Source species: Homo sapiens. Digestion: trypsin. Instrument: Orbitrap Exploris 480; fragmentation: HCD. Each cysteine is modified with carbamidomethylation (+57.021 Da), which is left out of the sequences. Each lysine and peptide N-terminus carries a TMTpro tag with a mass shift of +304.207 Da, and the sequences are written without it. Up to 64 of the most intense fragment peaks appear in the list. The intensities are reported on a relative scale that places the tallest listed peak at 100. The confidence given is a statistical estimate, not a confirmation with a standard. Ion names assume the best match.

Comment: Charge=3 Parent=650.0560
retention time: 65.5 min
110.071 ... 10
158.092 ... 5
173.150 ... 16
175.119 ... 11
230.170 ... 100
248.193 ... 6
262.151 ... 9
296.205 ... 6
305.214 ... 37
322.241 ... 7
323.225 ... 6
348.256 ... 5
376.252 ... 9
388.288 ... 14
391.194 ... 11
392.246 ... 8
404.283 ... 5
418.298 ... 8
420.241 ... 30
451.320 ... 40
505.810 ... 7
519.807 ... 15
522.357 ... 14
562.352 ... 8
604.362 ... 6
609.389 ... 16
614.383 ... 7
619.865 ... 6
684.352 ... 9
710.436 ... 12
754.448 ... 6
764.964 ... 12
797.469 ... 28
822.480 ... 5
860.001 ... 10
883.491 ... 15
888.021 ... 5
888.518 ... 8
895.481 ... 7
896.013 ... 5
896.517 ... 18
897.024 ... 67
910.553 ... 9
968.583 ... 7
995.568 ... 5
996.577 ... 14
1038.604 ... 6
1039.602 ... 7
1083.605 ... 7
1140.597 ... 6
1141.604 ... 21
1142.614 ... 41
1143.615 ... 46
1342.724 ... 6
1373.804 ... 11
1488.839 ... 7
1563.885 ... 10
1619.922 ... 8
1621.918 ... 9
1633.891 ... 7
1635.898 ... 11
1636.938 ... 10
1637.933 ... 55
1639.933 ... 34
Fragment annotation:
451.320  y1+
522.357  y2+
609.389  y3+
710.436  y4+
797.469  y5+
910.553  y6+
1039.602  y7+
764.964  y9++
420.241  b1+
1038.604  b4+
519.807  b4++
619.865  b6++
392.246  a1+
305.214  cleaved tag
Peptide call: DGKEISTSAK [0.99]
Elemental formula: C66[13C]21H149N15[15N]6O27
Theoretical neutral mass: 1947.1458 Da
Mass error: +0.2 ppm
Explained intensity: 25%
Bond coverage: 8 of 9
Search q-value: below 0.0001
Order taken from the database: G2-K3